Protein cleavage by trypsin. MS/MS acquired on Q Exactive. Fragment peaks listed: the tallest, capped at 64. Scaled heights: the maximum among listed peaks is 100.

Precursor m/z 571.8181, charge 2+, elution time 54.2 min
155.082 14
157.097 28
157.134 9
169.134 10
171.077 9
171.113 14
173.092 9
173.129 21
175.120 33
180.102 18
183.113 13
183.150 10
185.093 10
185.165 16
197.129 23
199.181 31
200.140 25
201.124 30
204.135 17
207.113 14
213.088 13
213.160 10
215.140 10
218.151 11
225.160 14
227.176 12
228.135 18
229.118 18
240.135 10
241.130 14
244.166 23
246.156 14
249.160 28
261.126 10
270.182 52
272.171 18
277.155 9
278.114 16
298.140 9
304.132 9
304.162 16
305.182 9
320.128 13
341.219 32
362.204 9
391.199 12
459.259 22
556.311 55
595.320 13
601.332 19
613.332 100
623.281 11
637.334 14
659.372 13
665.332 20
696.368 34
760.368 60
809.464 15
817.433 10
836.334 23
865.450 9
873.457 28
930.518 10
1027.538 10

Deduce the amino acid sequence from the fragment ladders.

The precursor sits at m/z 571.8181 with charge 2+, so the neutral mass is 1141.622 Da.

y series | from C-terminus | start H2O + H+ (19.018):
y2 204.135: +185.117 = possibly G + K
y3 305.182: +101.047 = T
y4 362.204: +57.022 = G
y5 459.259: +97.055 = P
y6 556.311: +97.052 = P
y7 613.332: +57.021 = G
y8 760.368: +147.036 = M(+15.99)
y9 873.457: +113.089 = L/I
Difference between MH+ and the last y ion: 269.17 = possibly L/I + R

From the N-terminus, the b series, with one proton (1.007) as its origin:
b(n) 157.097: +156.090 = possibly R, or G + V
b(n) 270.182: +113.085 = L/I

These steps get as far as [gap 156.090]LLM(+15.99)GPPGT[gap 185.117], leaving the gaps open. Mass does not tell L from I, so L stands for either.

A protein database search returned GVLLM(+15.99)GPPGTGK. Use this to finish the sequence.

- GV: calculated 156.090, observed 156.090
- GK: calculated 185.116, observed 185.117
Whole peptide: calculated 1141.617 Da, measured 1141.622.

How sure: 0.99
Interpreted peaks:
204.135: y2
305.182: y3
362.204: y4
459.259: y5
556.311: y6
613.332: y7
760.368: y8
873.457: y9
157.097: b2
270.182: b3
595.320: y7-H2O
696.368: y8-CH4SO